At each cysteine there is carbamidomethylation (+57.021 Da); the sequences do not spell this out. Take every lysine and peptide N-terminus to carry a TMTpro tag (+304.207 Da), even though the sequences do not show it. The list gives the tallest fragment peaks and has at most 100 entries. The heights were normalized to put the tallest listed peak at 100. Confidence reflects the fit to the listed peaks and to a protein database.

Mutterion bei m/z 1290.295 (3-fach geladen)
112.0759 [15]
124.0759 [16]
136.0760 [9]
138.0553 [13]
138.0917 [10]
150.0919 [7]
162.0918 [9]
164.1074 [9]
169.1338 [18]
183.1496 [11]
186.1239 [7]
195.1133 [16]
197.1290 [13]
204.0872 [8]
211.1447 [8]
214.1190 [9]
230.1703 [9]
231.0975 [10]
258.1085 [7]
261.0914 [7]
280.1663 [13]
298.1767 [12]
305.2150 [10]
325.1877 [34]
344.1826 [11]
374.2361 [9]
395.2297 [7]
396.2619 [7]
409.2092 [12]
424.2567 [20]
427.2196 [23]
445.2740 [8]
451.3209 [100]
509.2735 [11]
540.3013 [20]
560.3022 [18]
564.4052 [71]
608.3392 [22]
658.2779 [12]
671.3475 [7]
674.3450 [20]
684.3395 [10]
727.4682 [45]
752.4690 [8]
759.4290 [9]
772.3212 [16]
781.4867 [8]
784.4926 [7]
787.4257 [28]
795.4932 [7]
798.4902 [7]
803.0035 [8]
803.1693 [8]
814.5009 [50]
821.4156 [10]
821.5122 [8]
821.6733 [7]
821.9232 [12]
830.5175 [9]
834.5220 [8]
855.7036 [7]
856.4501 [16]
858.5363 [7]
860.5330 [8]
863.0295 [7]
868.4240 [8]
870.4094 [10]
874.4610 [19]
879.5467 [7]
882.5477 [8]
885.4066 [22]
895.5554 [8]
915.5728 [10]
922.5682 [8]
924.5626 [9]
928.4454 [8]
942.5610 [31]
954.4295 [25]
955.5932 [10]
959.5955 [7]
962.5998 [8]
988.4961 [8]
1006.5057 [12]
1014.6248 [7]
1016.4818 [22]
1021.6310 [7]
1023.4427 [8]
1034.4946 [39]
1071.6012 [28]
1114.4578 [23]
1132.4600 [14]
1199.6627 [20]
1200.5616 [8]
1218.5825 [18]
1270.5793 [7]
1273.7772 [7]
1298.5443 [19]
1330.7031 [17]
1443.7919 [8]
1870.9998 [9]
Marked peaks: 451.32 is y1 +K; 564.41 is y2 +L; 727.47 is y3 +Y; 814.50 is y4 +S; 942.56 is y5 +Q; 1071.60 is y6 +E; 1199.66 is y7 +Q; 1330.70 is y8 +M; 1443.79 is y9 +L; 658.28 is b3 +S(+79.97)AD; 772.32 is b4 +N; 885.41 is b5 +L; 1132.46 is b7 +SC; 445.27 is b2-H3PO4; 560.30 is b3-H3PO4; 674.35 is b4-H3PO4; 787.43 is b5-H3PO4; 874.46 is b6-H3PO4; 954.43 is b6-H2O; 1034.49 is b7-H3PO4; 1114.46 is b7-H2O; 1218.58 is b9-H3PO4; 1298.54 is b9-H2O; 169.13 is internal PV-CO; 183.15 is internal PL-CO; 186.12 is internal NV-CO; 197.13 is internal PV; 211.14 is internal PL; 214.12 is internal NV; 231.10 is internal TE; 258.11 is internal QE; 261.09 is internal ME; 280.17 is internal SPL-H2O; 298.18 is internal SPL; 325.19 is internal PLN; 344.18 is internal TEL; 395.23 is internal PSPL; 424.26 is internal PLNV; 427.22 is internal EPVT; 509.27 is internal PSPLN; 540.30 is internal PVTEL; 608.34 is internal PSPLNV; 671.35 is internal PVTELM; 684.34 is internal PLNVME; 136.08 is Imm-Y; 305.22 is cleaved tag
Peptide call: S(+79.97)ADNLSCPSPLNVMEPVTELMQEQSYLK
Match confidence: 99%
Calculated mass: 3867.8631 Da
Matched intensity: 66%
Backbone bonds with an ion: 13 of 27
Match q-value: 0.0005
Order taken from the database: S1-D3, S6-C7, P8-E19

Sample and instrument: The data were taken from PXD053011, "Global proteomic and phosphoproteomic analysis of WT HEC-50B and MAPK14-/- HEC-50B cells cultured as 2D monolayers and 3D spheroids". Organism of origin: Homo sapiens. Conditions of this sample: strain: HEC-50B; material: cells; time: 12 days culture; extract: phosphopeptides (Fe-NTA enrichment); mixed conditions: wild type and MAPK14 knockout, 2D monolayer and 3D spheroid; fraction: 3. Cleaved with trypsin. Peptides were fragmented with HCD and the spectra were recorded on Orbitrap Exploris 480.